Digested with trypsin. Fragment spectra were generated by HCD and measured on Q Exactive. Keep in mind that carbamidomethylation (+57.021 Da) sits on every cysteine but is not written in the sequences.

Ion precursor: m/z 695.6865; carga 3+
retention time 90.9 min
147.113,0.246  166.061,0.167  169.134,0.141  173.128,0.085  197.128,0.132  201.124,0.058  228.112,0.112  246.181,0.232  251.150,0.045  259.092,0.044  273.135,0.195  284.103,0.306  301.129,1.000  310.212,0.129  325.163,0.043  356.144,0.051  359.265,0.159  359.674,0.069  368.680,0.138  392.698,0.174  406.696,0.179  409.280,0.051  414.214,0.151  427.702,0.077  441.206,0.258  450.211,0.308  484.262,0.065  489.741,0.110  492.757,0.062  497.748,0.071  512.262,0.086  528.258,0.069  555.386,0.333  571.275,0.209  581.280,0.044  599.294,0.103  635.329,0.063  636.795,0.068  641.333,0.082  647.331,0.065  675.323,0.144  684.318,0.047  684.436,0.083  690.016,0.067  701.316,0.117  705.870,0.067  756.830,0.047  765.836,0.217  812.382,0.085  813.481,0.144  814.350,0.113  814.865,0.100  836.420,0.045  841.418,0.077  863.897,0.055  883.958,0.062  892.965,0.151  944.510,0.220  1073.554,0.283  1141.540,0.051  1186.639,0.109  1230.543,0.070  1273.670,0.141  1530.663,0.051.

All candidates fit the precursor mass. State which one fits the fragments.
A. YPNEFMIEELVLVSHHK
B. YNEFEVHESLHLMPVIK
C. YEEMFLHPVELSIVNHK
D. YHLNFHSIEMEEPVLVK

D fits best. b and y ions that find a matching peak: 1 for A, 3 for B, 1 for C and 25 for D.

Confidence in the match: 0.99
What each peak is:
* 147.113 = y1
* 246.181 = y2
* 359.265 = y3
* 555.386 = y5
* 944.510 = y8
* 1073.554 = y9
* 1186.639 = y10
* 1273.670 = y11
* 705.870 = y12++
* 836.420 = y14++
* 892.965 = y15++
* 641.333 = y16+++
* 301.129 = b2
* 414.214 = b3
* 528.258 = b4
* 675.323 = b5
* 812.382 = b6
* 406.696 = b6++
* 450.211 = b7++
* 1141.540 = b9
* 571.275 = b9++
* 636.795 = b10++
* 701.316 = b11++
* 1530.663 = b12
* 765.836 = b12++
* 863.897 = b14++
* 883.958 = y15-H2O++
* 441.206 = b7-H2O++
* 497.748 = b8-H2O++
* 756.830 = b12-H2O++
* 273.135 = a2
* 647.331 = a5
* 690.016 = parent-NH3+++
* 169.134 = internal PV-CO
* 173.128 = internal SI-CO
* 197.128 = internal PV
* 201.124 = internal SI
* 251.150 = internal HL
* 259.092 = internal EE
* 310.212 = internal PVL
* 356.144 = internal EEP
* 409.280 = internal PVLV
* 512.262 = internal HLNF